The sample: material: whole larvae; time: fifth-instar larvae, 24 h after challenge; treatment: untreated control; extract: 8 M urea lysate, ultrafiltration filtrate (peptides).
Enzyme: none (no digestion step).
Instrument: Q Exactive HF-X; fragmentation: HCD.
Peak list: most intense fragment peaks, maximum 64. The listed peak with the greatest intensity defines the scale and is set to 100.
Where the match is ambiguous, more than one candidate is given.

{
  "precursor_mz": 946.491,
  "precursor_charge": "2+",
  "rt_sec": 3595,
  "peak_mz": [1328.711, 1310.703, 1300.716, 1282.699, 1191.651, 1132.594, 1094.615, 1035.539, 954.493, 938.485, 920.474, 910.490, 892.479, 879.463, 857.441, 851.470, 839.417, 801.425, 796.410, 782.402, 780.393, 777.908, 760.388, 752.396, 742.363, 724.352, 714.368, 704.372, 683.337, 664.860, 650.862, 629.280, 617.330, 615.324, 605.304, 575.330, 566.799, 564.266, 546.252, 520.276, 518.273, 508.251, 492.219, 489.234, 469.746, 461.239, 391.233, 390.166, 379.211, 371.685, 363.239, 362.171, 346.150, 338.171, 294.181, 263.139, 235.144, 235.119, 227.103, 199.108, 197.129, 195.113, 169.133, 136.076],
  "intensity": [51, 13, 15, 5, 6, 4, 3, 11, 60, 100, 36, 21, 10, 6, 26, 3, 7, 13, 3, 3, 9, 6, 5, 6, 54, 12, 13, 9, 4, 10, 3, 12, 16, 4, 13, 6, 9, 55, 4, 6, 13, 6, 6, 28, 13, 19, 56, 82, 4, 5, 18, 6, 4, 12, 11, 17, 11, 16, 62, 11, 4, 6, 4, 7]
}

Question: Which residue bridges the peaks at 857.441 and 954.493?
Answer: gap=97.052; residue=proline (P); residue mass=97.053

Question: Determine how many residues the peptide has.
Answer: Length: 18 residues.

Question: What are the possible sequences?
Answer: {"HPEGAHLPVPPPVPEYVG": "99%"}

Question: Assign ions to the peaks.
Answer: {"136.076": "Y immonium", "169.133": "internal PV-CO", "195.113": "internal PP", "197.129": "internal PV", "199.108": "internal PE-CO", "227.103": "internal PE", "235.119": "b2", "235.144": "internal YV-CO", "263.139": "internal YV", "294.181": "internal PVP", "338.171": "y3", "346.150": "b3-H2O", "379.211": "internal GAHL", "390.166": "internal PEY", "391.233": "internal PVPP", "469.746": "b9++", "489.234": "internal VPEY", "492.219": "b5", "518.273": "b10++", "520.276": "internal PPVPE", "546.252": "y5-H2O", "564.266": "y5", "566.799": "b11++", "605.304": "internal PEGAHL", "615.324": "b12++", "617.330": "internal PPPVPE", "629.280": "b6", "664.860": "b13++", "683.337": "internal PPVPEY", "714.368": "a7", "724.352": "b7-H2O", "742.363": "b7", "760.388": "y7", "777.908": "b15++", "839.417": "b8", "857.441": "y8", "910.490": "a9", "920.474": "b9-H2O", "938.485": "b9", "954.493": "y9", "1035.539": "b10", "1132.594": "b11", "1300.716": "a13", "1310.703": "b13-H2O", "1328.711": "b13"}

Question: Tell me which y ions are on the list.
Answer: y3, y5, y7, y8 and y9.

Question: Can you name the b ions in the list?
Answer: b2, b5, b6, b7, b8, b9, b10, b11, b12, b13 and b15.

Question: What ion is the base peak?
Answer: At m/z 938.485 the ion is b9, which denotes the first 9 residues (HPEGAHLPV), charge 1+.